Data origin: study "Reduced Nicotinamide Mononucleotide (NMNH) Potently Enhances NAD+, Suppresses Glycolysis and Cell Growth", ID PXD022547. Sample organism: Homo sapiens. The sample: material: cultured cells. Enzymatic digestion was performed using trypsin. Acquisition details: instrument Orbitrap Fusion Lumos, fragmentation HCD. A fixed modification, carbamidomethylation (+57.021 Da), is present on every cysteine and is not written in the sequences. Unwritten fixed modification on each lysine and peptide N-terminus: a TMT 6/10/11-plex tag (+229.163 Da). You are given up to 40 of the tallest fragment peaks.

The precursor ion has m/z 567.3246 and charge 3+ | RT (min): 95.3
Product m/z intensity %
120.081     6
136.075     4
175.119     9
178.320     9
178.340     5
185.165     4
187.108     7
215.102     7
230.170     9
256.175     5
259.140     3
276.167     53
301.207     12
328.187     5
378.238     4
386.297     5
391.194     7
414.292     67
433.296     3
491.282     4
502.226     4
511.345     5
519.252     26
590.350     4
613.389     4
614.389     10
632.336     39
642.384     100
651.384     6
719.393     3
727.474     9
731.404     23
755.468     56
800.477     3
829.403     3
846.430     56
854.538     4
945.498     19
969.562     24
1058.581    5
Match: AIPMLVDVLQDTR
Chance of being right: 99%
Next best: -
Molecular formula: C72[13C]4H131N18[15N]O22S
Theoretical neutral mass: 1698.9541 Da
Cleavages seen: 12 of 12
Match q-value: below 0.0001
From protein: Deoxyhypusine hydroxylase (DOHH, Q9BU89)
Neutral mass: 1698.952 Da
Order taken from the database: none
Marked peaks: 175.119 = y(1) | 276.167 = y(2) | 391.194 = y(3) | 519.252 = y(4) | 632.336 = y(5) | 731.404 = y(6) | 846.430 = y(7) | 945.498 = y(8) | 1058.581 = y(9) | 301.207 = b(1) | 414.292 = b(2) | 511.345 = b(3) | 642.384 = b(4) | 755.468 = b(5) | 854.538 = b(6) | 969.562 = b(7) | 259.140 = y(2)-NH3 | 502.226 = y(4)-NH3 | 829.403 = y(7)-NH3 | 386.297 = a(2) | 614.389 = a(4) | 727.474 = a(5) | 187.108 = VD-CO internal | 215.102 = VD internal | 328.187 = LVD internal | 230.170 = intact tag